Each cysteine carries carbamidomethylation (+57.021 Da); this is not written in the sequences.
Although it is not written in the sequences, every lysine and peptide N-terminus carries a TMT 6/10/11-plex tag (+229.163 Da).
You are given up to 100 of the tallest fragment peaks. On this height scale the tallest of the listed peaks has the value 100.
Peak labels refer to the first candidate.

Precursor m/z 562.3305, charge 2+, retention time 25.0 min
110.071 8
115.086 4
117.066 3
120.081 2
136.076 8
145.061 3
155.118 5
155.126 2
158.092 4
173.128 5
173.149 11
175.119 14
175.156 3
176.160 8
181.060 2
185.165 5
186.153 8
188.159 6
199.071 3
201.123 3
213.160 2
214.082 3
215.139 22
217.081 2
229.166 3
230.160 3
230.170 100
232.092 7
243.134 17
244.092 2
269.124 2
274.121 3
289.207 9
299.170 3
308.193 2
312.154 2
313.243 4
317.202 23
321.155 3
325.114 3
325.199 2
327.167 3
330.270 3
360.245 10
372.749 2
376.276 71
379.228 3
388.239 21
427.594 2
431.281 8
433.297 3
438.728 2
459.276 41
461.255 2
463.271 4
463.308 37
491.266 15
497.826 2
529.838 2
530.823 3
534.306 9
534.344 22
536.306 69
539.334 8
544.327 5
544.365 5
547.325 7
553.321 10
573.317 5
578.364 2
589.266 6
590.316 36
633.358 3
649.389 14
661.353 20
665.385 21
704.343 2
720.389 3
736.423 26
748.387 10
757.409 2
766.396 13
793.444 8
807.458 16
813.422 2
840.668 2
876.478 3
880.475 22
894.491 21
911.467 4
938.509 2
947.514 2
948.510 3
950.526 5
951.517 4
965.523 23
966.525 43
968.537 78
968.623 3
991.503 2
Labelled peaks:
mz,ion
230.170,intact tag
376.276,y1
459.276,b3
463.308,y2
590.316,b4
736.423,y5
317.202,b1
534.344,y3
388.239,b2
665.385,y4
661.353,b5
807.458,y6
748.387,b6
360.245,a2
553.321,parent-H2O^2
289.207,a1
431.281,a3
720.389,a6
633.358,a5
274.121,int AAM
Possible sequences: {"SAAMASK": "very strong"}
Mods: only the fixed ones
Molecular formula: C42[13C]8H88N10[15N]2O14S
Calculated monoisotopic mass: 1122.6473 Da
Error: -0.7 ppm
Share of listed intensity explained: 44%
Backbone bonds with an ion: 6 of 6
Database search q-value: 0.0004
Protein's organism: Mus musculus
Residues whose order the peaks leave open: none

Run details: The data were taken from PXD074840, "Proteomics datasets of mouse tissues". The sample was taken from Mus musculus. Experimental condition: strain: C57BL/6N; sex: male and female mixed in TMT set. Digest: trypsin. Peptides were fragmented with HCD and the spectra were recorded on Orbitrap Exploris 240.